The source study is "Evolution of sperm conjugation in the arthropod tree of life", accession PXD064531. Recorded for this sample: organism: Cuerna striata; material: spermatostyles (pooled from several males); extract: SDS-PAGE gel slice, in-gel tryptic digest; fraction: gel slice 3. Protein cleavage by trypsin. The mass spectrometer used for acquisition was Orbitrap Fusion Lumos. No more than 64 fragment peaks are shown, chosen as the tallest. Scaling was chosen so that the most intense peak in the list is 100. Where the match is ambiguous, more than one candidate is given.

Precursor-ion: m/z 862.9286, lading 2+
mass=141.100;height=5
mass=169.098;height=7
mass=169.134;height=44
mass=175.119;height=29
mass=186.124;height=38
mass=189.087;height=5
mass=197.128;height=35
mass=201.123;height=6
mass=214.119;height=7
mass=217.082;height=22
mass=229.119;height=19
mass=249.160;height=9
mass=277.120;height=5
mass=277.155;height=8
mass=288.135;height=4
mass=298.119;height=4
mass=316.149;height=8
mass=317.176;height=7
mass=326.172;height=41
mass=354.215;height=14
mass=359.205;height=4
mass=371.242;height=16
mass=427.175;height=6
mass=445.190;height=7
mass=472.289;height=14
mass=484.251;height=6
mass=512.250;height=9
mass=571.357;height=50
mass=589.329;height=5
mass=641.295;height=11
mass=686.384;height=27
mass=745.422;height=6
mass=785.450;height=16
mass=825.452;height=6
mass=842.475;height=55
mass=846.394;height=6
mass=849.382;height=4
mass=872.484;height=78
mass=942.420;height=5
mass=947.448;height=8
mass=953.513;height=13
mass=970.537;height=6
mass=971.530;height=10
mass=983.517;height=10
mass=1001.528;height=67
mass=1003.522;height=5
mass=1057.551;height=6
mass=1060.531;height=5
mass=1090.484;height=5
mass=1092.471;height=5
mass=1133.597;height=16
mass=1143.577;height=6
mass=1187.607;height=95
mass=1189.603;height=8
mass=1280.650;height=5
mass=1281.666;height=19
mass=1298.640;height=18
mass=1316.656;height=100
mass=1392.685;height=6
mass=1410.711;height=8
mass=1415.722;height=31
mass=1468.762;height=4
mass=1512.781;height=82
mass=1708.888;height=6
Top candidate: SEVEFYQPGVSVLDR (confident, 99%)
PTMs: none; Error: +0.5 ppm; Intensity explained: 16%; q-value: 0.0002; Order not fixed by the main ion series: S1-E2, G9-V10, S11-D14
Marked peaks: y1 (175.12), a2 (189.09), b2 (217.08), b3 (316.15), b4 (445.19), y5 (589.33), y7 (745.42), y8-NH3 (825.45), y8 (842.48), y9-NH3 (953.51), y9 (970.54), y10 (1133.60), y11 (1280.65), y12-NH3 (1392.69)